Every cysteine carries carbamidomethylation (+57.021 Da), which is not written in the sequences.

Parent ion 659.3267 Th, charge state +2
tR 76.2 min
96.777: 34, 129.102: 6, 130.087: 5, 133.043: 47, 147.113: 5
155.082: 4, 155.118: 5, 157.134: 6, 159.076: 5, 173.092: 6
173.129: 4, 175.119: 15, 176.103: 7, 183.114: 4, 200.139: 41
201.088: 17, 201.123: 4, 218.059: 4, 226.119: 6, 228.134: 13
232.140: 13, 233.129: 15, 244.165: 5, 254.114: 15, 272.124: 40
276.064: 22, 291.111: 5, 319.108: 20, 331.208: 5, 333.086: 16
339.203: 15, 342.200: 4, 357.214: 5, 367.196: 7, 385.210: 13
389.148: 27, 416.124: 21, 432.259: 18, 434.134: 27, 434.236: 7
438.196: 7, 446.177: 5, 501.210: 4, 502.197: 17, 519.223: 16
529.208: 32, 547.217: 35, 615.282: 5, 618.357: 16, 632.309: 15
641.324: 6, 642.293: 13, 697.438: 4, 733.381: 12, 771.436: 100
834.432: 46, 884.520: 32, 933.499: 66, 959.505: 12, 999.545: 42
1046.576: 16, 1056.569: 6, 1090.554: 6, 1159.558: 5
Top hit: TGCDLLPETVGR [99%]
PTMs: only the fixed ones
Precursor error: -0.5 ppm
Backbone bonds with an ion: 8 of 11
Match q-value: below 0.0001
Organism: Escherichia coli
Precursor neutral mass: 1316.639 Da
Order not shown by the fragments: T1-G2, L6-E8
Fragment ions:
ion	m/z
C(cam) immonium	133.043
b2	159.076
y1	175.119
y2	232.140
a3	291.111
b3	319.108
y3	331.208
int(GCD)	333.086
int(DLL)	342.200
int(CDL)	389.148
b4-H2O	416.124
y4	432.259
b4	434.134
a5	519.223
b5-H2O	529.208
b5	547.217
y6-NH3	641.324
b6-H2O	642.293
y7	771.436
y8	884.520
y9	999.545
Apparently also in the isolation window: EAAIVTDIAGTTR, 2+, precursor 659.35. Ions: b2 201.088, b3 272.124, b4 385.210, y4 434.236, y6 618.357, y7 733.381, y8 834.432, y9 933.499, y10 1046.576

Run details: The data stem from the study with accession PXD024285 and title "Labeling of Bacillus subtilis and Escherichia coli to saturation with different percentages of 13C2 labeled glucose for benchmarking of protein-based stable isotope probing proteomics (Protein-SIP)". The study's record names Escherichia coli and Bacillus subtilis subsp. subtilis 6051-HGW. The sample: strain: K12; material: cells; medium: M9 minimal medium with glucose; treatment: glucose-2-13C labeling; dose: 0% 13C2 glucose (natural abundance). The proteins were cleaved with trypsin. Tandem mass spectra were obtained on Q Exactive Plus by means of HCD fragmentation.